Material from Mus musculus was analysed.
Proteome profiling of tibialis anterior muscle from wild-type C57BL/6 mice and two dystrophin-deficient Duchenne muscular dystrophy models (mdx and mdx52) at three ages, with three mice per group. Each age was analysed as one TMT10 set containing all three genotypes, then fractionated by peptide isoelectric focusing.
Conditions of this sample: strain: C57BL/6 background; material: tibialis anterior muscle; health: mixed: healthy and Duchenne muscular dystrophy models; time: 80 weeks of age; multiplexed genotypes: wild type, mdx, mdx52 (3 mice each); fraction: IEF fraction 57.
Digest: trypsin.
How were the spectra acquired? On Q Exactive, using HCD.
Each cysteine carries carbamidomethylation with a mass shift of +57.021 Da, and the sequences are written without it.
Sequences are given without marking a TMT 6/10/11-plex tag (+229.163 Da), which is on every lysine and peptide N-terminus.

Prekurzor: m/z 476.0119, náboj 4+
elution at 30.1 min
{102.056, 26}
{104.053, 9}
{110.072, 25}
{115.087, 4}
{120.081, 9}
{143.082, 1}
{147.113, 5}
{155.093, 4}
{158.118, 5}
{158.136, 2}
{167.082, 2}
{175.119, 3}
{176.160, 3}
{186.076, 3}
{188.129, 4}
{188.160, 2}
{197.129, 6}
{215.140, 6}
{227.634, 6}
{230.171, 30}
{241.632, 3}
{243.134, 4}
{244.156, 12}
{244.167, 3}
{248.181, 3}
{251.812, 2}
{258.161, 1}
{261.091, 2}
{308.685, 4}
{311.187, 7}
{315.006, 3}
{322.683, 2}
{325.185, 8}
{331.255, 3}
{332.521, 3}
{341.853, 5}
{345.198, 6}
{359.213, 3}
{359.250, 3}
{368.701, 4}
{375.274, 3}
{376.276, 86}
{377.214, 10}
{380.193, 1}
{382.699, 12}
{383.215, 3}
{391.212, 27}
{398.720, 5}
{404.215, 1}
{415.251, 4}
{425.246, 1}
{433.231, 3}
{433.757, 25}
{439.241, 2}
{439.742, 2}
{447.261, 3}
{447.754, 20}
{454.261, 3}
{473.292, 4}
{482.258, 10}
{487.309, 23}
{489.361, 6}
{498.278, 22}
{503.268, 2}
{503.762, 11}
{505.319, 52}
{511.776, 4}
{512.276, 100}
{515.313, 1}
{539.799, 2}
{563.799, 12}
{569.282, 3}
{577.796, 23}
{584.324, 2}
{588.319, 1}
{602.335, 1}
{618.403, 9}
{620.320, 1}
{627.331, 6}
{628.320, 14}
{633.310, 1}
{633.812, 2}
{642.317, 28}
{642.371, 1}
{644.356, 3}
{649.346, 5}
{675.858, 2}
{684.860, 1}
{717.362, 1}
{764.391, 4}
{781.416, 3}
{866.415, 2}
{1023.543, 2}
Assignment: EREHLEMELEK 99%
Calculated mass: 1900.0130 Da; Mass error: +2.9 ppm; Share of listed intensity explained: 68%; Cleavages seen: 10 of 10; Order not shown by the fragments: none
What each peak is:
376.276 → y1
505.319 → y2
618.403 → y3
439.742 → y5^2
359.213 → b1
515.313 → b2
258.161 → b2^2
644.356 → b3
322.683 → b3^2
781.416 → b4
391.212 → b4^2
447.754 → b5^2
1023.543 → b6
512.276 → b6^2
341.853 → b6^3
577.796 → b7^2
642.317 → b8^2
359.250 → y1-NH3
487.309 → y2-H2O
244.156 → y2-H2O^2
684.860 → y9-H2O^2
627.331 → b3-NH3
764.391 → b4-NH3
382.699 → b4-NH3^2
439.241 → b5-NH3^2
503.268 → b6-H2O^2
503.762 → b6-NH3^2
569.282 → b7-NH3^2
633.310 → b8-H2O^2
215.140 → internal-LE-CO
243.134 → internal-LE
261.091 → internal-EM
380.193 → internal-EHL
102.056 → imm. E
104.053 → imm. M
110.072 → imm. H
230.171 → intact tag